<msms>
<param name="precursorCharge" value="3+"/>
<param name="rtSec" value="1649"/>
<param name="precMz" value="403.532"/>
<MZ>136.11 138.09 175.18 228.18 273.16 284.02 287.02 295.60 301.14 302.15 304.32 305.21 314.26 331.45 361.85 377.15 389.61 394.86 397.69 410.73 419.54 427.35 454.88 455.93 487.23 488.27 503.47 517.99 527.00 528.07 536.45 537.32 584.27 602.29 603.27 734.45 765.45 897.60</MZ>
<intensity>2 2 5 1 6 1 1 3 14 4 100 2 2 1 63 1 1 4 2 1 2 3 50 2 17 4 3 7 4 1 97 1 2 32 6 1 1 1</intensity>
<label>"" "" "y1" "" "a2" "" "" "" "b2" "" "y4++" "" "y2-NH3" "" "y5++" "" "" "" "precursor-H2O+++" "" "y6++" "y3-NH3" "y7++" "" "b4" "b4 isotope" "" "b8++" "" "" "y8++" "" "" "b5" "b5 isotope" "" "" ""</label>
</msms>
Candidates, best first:
1. HYADDYLRR - 0.99
Mods: none; Molecular formula: C53H77N17O16; Matched intensity: 91%; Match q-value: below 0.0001; Source protein: Uncharacterized protein (NWMN_2048, A0A0H3KI18); Species: Staphylococcus aureus; Stretches of unproven order: Y6-R8

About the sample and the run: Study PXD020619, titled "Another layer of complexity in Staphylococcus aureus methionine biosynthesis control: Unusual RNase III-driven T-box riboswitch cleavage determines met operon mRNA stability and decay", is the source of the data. Sampled organism(s): Staphylococcus aureus subsp. aureus str. Newman. Experimental condition: strain: Newman; material: cells; medium: chemically defined medium without methionine; treatment: methionine addition after methionine deprivation; dose: 10 mM methionine; time: 240 min after methionine addition; method: Orbitrap Elite, label-free. Protein cleavage by trypsin. Fragmentation by CID. The fragment scans are low resolution (about ±0.5 m/z).